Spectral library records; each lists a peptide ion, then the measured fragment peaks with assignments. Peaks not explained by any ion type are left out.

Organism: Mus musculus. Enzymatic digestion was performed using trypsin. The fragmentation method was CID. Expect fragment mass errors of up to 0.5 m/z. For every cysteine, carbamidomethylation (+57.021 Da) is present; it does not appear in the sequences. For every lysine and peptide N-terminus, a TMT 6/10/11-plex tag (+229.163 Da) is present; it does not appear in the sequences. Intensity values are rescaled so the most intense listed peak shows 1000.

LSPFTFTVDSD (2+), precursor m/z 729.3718
318.09:130 (y3-H2O)
336.12:135 (y3)
430.40:139 (b2)
518.31:134 (y5-H2O)
536.32:437 (y5)
674.53:189 (b4)
683.43:204 (y6)
720.44:315 (p-H2O 2+)
775.50:430 (b5)
784.33:170 (y7)
922.58:925 (b6)
1005.72:138 (b7-H2O)
1023.65:357 (b7)
1028.53:119 (y9)
1122.76:1000 (b8)
1237.77:264 (b9)
Reliability: firm, 99%

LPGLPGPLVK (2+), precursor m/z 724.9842
315.31:128 (a1)
343.30:418 (b1)
376.32:155 (y1)
420.36:141 (y6 2+)
475.41:52 (y2)
497.45:87 (b3)
553.96:240 (y9 2+)
582.49:111 (a4)
610.51:511 (b4)
611.43:50 (b4 13C)
685.54:113 (y4)
742.57:51 (y5)
839.63:712 (y6)
840.74:142 (y6 13C)
1009.87:60 (y8)
1073.83:55 (b9)
1106.82:1000 (y9)
1107.96:113 (y9 13C)
Reliability: firm, 99%